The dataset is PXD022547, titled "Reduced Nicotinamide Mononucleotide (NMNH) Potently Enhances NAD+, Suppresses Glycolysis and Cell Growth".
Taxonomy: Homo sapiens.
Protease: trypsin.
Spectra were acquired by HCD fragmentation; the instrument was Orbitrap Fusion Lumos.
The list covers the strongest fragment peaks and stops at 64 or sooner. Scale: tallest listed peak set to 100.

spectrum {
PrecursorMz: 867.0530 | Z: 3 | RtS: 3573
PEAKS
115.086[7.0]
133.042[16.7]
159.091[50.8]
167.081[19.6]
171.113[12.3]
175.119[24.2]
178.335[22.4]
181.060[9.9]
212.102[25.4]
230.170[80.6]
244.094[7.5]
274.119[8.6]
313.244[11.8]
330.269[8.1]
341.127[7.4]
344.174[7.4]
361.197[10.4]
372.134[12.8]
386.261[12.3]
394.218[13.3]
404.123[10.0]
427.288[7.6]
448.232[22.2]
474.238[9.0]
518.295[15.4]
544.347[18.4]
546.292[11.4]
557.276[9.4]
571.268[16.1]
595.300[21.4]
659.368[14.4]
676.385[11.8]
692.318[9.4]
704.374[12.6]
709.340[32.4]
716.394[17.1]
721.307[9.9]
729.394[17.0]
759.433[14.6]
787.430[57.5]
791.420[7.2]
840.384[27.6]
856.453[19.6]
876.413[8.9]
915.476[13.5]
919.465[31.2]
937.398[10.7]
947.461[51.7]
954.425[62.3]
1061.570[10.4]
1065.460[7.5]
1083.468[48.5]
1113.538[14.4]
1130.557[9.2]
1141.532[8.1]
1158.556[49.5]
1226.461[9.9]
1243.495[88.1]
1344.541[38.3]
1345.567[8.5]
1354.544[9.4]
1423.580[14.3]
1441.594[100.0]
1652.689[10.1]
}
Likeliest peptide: AGDWK(tmt)C(cam)PNPTC(cam)ENMNFSWR (confident, 99%)
Modifications: a TMT 6/10/11-plex tag on K5, carbamidomethylation on C6 and carbamidomethylation on C11 | Cleavages seen: 14 of 18 | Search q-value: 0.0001 | Protein match: RNA-binding protein FUS (FUS, P35637) | Protein positions: 423-441 | Organism: Homo sapiens | Neutral mass: 2598.137 Da | Residues whose order the peaks leave open: A1-D3, W4-K5, P7-N8
Peak identities: 133.042 = imm. C(cam), 159.091 = imm. W, 175.119 = y(1), 212.102 = internal PN, 230.170 = tag ion, 244.094 = b(3), 274.119 = internal SW, 344.174 = y(2)-NH3, 361.197 = y(2), 372.134 = internal C(cam)PN, 394.218 = b(5)²⁺, 404.123 = internal C(cam)EN, 448.232 = y(3), 474.238 = b(6)²⁺, 518.295 = internal K(tmt)C(cam), 544.347 = internal WK(tmt), 571.268 = b(8)-NH3²⁺, 595.300 = y(4), 659.368 = internal DWK(tmt), 692.318 = y(5)-NH3, 704.374 = internal WK(tmt)C(cam), 709.340 = y(5), 716.394 = internal GDWK(tmt), 721.307 = y(11)²⁺, 729.394 = internal K(tmt)C(cam)PN, 759.433 = a(5), 787.430 = b(5), 840.384 = y(6), 919.465 = a(6), 937.398 = y(7)-NH3, 947.461 = b(6), 954.425 = y(7), 1065.460 = y(8)-H2O, 1083.468 = y(8), 1130.557 = a(8), 1141.532 = b(8)-NH3, 1158.556 = b(8), 1226.461 = y(9)-NH3, 1243.495 = y(9), 1344.541 = y(10), 1423.580 = y(11)-H2O, 1441.594 = y(11), 1652.689 = y(13)